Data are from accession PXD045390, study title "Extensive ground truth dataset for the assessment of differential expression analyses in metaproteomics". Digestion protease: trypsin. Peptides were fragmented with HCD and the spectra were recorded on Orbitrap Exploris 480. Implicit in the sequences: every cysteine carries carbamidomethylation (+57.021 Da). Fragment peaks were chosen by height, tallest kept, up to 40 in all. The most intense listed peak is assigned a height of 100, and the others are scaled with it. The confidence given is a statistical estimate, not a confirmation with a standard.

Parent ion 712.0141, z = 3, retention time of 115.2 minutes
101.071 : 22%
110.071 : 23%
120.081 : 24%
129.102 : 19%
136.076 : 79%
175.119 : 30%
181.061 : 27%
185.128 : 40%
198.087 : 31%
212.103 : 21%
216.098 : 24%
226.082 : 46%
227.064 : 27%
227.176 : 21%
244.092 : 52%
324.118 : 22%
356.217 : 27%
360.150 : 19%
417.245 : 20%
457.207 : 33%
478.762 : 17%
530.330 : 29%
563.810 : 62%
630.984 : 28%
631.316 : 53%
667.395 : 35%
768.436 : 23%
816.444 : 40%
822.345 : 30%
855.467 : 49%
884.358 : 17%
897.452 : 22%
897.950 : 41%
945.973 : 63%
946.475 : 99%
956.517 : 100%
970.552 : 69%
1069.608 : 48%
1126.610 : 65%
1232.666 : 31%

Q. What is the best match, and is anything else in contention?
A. QDPPFDMAYITSTHLLER (confident, 99%)

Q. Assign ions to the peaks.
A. 175.119 y1, 417.245 y3, 530.330 y4, 667.395 y5, 768.436 y6, 855.467 y7, 956.517 y8, 478.762 y8 2+, 1069.608 y9, 1232.666 y10, 897.452 y15 2+, 945.973 y16 2+, 630.984 y16 3+, 244.092 b2, 226.082 b2-H2O, 227.064 b2-NH3, 324.118 b3-NH3, 884.358 b8-H2O, 101.071 a1, 216.098 a2, 227.176 int(LL), 356.217 int(LLE), 457.207 int(DPPF), 110.071 imm H, 120.081 imm F, 136.076 imm Y, 631.316 y16 3+ isotope, 897.950 y15 2+ isotope, 946.475 y16 2+ isotope